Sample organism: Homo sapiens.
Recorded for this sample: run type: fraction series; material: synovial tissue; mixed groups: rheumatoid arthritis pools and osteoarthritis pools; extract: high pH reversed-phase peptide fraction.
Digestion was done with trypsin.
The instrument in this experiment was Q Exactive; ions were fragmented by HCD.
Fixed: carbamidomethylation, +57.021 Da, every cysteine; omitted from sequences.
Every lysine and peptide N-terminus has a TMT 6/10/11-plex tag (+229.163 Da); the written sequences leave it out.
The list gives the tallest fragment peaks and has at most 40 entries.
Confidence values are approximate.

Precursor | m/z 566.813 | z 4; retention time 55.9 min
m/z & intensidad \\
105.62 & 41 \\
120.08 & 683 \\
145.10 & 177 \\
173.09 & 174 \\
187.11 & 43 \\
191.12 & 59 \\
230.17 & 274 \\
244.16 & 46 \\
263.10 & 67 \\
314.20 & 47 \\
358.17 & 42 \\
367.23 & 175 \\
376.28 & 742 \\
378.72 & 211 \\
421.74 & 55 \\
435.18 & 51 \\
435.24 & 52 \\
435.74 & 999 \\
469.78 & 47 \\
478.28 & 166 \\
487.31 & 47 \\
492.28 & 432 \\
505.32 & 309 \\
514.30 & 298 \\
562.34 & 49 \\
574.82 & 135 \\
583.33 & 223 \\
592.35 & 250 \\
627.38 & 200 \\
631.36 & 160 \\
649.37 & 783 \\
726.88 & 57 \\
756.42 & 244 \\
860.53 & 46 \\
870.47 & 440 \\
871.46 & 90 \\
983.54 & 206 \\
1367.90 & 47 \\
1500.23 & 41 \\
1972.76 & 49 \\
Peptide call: HFLENLVTAFDVGSEK (almost certain, 99%)
Elemental formula: C98[13C]8H164N22[15N]2O30
Monoisotopic mass: 2263.2254 Da
Intensity explained: 88%
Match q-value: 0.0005
Protein match: Collagen alpha-1(XIV) chain (COL14A1, Q05707)
Residues: 179-194
Organism: Homo sapiens
Precursor neutral mass: 2263.223 Da
Identified fragments: 120.08 immonium F, 145.10 internal-TA-CO, 173.09 internal-TA, 230.17 tag ion, 244.16 y_2-H2O(2+), 263.10 internal-FD, 314.20 b_3(2+), 367.23 b_1, 376.28 y_1, 378.72 b_4(2+), 435.74 b_5(2+), 487.31 y_2-H2O, 492.28 b_6(2+), 505.32 y_2, 514.30 b_2, 583.33 b_8-H2O(2+), 592.35 y_3, 627.38 b_3, 631.36 y_4-H2O, 649.37 y_4, 756.42 b_4, 870.47 b_5, 871.46 b_14-H2O(2+), 983.54 b_6